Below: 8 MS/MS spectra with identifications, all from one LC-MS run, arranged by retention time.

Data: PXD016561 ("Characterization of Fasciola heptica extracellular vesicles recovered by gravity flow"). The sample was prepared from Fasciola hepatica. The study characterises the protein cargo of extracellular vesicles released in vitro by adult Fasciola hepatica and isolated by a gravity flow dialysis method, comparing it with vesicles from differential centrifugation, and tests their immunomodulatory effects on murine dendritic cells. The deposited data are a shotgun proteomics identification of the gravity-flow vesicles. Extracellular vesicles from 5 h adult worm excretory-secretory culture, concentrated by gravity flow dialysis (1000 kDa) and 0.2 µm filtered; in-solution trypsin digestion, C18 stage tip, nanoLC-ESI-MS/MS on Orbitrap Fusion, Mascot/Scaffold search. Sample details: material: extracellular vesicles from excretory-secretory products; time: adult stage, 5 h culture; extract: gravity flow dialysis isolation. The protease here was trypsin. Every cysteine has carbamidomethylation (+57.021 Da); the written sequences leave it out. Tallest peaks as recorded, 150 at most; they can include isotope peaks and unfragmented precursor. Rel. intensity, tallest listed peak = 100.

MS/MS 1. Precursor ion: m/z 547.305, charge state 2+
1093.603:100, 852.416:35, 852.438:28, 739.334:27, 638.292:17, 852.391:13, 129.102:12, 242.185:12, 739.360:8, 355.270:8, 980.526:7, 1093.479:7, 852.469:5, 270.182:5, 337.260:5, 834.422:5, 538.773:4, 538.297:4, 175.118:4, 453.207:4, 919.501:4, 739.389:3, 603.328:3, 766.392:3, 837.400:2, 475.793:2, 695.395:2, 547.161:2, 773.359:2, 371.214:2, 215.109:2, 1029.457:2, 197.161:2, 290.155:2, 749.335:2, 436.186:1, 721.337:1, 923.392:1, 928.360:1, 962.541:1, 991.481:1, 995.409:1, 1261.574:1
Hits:
- LKLTGQYDR - high, 99%
Fragment assignments:
175.118,y1
453.207,y3
638.292,y5
739.334,y6
852.416,y7
242.185,b2
355.270,b3
337.260,b3-H2O
538.297,p-H2O^2

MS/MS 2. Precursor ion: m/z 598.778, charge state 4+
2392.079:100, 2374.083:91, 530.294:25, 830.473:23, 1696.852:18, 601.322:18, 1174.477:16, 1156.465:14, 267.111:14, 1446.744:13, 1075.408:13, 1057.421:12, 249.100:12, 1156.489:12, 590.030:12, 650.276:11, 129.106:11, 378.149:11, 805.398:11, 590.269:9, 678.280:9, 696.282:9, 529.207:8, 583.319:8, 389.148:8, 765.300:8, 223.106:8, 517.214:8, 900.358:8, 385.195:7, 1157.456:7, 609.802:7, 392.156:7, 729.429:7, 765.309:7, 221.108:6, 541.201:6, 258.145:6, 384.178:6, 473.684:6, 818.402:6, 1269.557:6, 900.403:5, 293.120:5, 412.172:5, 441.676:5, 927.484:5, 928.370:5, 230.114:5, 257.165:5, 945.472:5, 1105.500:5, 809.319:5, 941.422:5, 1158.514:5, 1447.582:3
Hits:
- EHEYHSYEVLCDTKAPGTQK - high, 99%
Fragment assignments:
530.294,y5
601.322,y6
729.429,y7
830.473,y8
609.802,y11^2
1446.744,y13
805.398,y14^2
1696.852,y15
267.111,b2
696.282,b5
392.156,b6^2
473.684,b7^2
1075.408,b8
1174.477,b9
1447.582,b11
258.145,y2-NH3
583.319,y6-H2O
927.484,y9-H2O
249.100,b2-H2O
541.201,b4-H2O
765.300,b6-H2O
928.370,b7-H2O
1057.421,b8-H2O
529.207,b8-H2O^2
1156.465,b9-H2O
1269.557,b10-H2O
2392.079,p
230.114,internal TQ
389.148,internal LCD

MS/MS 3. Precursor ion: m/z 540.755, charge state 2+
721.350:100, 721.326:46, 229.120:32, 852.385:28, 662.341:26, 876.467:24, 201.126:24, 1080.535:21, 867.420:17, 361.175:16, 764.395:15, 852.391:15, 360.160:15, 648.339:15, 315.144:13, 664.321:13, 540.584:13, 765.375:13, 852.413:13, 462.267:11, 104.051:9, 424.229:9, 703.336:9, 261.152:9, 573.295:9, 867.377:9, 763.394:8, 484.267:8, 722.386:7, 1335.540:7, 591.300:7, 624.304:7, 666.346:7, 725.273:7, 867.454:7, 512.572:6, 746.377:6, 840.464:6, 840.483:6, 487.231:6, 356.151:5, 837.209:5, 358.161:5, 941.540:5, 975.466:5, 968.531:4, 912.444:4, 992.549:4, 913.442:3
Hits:
- DLMPAEYGGK - fairly high, 90%
Fragment assignments:
261.152,y3
624.304,y6
721.350,y7
361.175,y7^2
852.391,y8
229.120,b2
360.160,b3
703.336,y7-H2O
201.126,a2
104.051,imm. M

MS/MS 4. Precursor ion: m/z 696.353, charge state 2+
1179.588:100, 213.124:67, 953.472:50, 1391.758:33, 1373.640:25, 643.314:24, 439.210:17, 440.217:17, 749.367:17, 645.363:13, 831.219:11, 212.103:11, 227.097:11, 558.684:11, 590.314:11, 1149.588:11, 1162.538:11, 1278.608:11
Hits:
- TNAKPMPNVPEPP - fairly high, 90%
Fragment assignments:
213.124,y2
439.210,y4
749.367,y7
643.314,b6
953.472,b9
1179.588,b11
1162.538,b11-NH3
227.097,internal PE

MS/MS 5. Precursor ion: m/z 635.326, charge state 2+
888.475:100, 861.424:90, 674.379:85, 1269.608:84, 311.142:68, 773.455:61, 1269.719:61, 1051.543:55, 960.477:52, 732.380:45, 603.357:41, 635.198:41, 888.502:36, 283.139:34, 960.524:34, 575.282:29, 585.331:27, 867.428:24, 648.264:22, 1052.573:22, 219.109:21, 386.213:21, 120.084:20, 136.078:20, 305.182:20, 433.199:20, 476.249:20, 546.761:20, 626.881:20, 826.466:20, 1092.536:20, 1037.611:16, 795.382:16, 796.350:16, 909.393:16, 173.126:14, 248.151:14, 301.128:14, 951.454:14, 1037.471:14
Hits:
- AFYDVAAQVGTK - high, 99%
Fragment assignments:
305.182,y3
603.357,y6
674.379,y7
773.455,y8
888.475,y9
1051.543,y10
219.109,b2
585.331,y6-H2O
136.078,imm. Y

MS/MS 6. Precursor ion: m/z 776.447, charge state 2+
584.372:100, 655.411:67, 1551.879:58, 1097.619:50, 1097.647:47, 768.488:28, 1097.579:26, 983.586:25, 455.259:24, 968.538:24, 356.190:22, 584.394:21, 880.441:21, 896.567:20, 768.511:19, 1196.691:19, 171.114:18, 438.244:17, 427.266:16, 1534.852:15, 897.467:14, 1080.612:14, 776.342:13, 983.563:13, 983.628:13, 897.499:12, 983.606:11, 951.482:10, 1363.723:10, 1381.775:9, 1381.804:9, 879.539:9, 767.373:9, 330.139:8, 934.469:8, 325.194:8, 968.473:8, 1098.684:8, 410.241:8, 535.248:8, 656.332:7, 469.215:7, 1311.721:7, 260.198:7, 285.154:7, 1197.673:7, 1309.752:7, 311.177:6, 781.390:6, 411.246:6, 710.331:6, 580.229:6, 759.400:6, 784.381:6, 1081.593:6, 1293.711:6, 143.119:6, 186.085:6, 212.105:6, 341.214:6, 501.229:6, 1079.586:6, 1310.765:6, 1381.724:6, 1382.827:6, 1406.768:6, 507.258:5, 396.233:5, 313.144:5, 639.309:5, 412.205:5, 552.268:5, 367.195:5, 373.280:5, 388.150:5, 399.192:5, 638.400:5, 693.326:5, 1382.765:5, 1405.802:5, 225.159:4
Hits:
- AVANVNSQIAPNLIK - high, 99%
Fragment assignments:
260.198,y2
373.280,y3
584.372,y5
655.411,y6
768.488,y7
896.567,y8
983.586,y9
1097.619,y10
1196.691,y11
1381.775,y13
171.114,b2
356.190,b4
455.259,b5
656.332,b7
784.381,b8
897.467,b9
1405.802,b14
638.400,y6-NH3
879.539,y8-NH3
1080.612,y10-NH3
1293.711,y12-NH3
552.268,b6-NH3
639.309,b7-NH3
767.373,b8-NH3
880.441,b9-NH3
951.482,b10-NH3
143.119,a2
427.266,a5
1551.879,p
186.085,internal AN
285.154,internal VAN
330.139,internal NSQ
341.214,internal NLI
410.241,internal QIAP

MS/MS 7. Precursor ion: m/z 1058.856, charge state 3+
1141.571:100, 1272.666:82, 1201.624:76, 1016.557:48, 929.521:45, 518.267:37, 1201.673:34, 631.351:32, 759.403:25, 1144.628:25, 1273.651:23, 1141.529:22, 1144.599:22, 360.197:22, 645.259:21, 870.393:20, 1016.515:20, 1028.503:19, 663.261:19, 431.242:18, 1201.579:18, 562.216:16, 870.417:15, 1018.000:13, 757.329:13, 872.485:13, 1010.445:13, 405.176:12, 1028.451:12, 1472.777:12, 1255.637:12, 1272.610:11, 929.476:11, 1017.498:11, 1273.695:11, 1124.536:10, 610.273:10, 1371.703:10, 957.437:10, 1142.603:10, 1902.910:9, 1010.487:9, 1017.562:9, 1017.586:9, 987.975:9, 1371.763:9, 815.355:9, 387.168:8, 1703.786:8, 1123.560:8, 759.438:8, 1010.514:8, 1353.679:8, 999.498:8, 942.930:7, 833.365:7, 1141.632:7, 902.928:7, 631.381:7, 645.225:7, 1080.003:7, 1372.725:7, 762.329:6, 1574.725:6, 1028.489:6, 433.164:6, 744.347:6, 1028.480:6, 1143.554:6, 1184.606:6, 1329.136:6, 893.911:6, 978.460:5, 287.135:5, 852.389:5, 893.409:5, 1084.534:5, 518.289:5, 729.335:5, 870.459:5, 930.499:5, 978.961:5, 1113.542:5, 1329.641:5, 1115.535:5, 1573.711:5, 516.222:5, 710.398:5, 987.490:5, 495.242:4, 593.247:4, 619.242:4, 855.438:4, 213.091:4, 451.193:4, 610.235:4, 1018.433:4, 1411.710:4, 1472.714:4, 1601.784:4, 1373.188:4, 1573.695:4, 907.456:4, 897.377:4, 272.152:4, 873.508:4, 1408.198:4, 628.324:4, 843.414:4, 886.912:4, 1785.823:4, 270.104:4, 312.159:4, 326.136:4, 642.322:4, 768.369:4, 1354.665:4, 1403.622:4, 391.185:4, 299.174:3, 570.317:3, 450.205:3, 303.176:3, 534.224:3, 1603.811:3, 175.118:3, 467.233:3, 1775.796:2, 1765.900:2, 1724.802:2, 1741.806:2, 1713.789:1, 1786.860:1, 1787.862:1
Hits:
- TANAHDFISALPDGYETVAGQSGLQLSAGQR - high, 99%
Fragment assignments:
175.118,y1
303.176,y2
360.197,y3
431.242,y4
518.267,y5
631.351,y6
759.403,y7
872.485,y8
929.521,y9
1016.557,y10
1144.599,y11
1201.624,y12
1272.666,y13
1472.777,y15
1017.498,y20^2
287.135,b3
757.329,b7
870.417,b8
957.437,b9
1028.480,b10
1141.571,b11
1573.711,b15
1902.910,b18
1080.003,b21^2
1272.610,b25^2
1329.136,b26^2
1408.198,b28^2
1184.606,y12-NH3
1255.637,y13-NH3
628.324,y13-NH3^2
902.928,y18-NH3^2
270.104,b3-NH3
852.389,b8-H2O
1010.487,b10-H2O
1123.560,b11-H2O
1124.536,b11-NH3
1785.823,b17-H2O
893.409,b17-H2O^2
942.930,b18-H2O^2
978.460,b19-H2O^2
729.335,a7
299.174,internal GLQ
562.216,internal PDGYE
663.261,internal PDGYET
893.911,b17-H2O^2 M+1
978.961,b19-H2O^2 M+1
1017.562,y10 M+1
1018.000,y20^2 M+1
1329.641,b26^2 M+1
1574.725,b15 M+1

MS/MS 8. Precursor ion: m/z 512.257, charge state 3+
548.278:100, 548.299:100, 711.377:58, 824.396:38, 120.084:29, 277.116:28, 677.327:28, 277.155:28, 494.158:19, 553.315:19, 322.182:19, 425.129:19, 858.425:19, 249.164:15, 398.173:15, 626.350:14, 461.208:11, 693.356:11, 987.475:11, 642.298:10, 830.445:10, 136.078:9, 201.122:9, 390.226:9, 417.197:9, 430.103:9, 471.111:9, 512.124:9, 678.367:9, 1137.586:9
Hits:
- LYLYSAFEPEFR - fairly high, 90%
Fragment assignments:
322.182,y2
548.278,y4
677.327,y5
824.396,y6
277.155,b2
711.377,b6
858.425,b7
987.475,b8
693.356,b6-H2O
249.164,a2
830.445,a7
277.116,internal FE
120.084,imm. F
136.078,imm. Y